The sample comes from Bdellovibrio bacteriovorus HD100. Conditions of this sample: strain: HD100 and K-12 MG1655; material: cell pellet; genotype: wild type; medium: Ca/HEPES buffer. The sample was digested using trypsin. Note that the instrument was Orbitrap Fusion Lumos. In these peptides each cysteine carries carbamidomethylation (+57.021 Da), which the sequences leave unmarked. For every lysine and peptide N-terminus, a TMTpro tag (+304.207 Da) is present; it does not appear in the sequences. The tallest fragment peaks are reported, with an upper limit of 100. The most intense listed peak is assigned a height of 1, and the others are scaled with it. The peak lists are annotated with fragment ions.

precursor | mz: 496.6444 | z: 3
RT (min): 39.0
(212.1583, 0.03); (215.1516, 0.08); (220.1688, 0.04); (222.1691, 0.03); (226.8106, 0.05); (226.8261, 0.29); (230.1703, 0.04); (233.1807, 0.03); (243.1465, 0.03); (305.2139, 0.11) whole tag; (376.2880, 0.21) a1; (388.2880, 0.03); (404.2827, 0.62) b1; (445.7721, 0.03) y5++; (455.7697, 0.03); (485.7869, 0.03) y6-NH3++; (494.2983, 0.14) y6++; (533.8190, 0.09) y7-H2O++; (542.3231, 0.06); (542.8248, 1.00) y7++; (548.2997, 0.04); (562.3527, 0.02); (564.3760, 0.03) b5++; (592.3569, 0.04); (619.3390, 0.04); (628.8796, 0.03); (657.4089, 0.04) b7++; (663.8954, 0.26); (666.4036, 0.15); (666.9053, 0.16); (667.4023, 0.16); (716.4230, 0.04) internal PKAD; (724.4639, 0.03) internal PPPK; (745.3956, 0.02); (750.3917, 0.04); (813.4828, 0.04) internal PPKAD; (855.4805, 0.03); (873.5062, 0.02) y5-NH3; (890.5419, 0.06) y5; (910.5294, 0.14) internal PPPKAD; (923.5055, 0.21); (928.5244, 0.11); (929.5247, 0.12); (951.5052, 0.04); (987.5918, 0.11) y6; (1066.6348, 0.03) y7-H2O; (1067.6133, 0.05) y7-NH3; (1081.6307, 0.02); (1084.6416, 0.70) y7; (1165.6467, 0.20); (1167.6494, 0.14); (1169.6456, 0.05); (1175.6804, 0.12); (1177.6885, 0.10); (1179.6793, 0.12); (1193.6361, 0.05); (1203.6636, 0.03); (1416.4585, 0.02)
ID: VPPPKADR (prob. 0.99)
Modifications: only the fixed ones | Formula: C55[13C]14H116N14[15N]4O17 | Calculated mass: 1486.9117 Da | Precursor error: -0.2 ppm | Cleavages seen: 5 of 7 | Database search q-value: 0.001 | Species: Bdellovibrio bacteriovorus | Observed mass: 1486.911 Da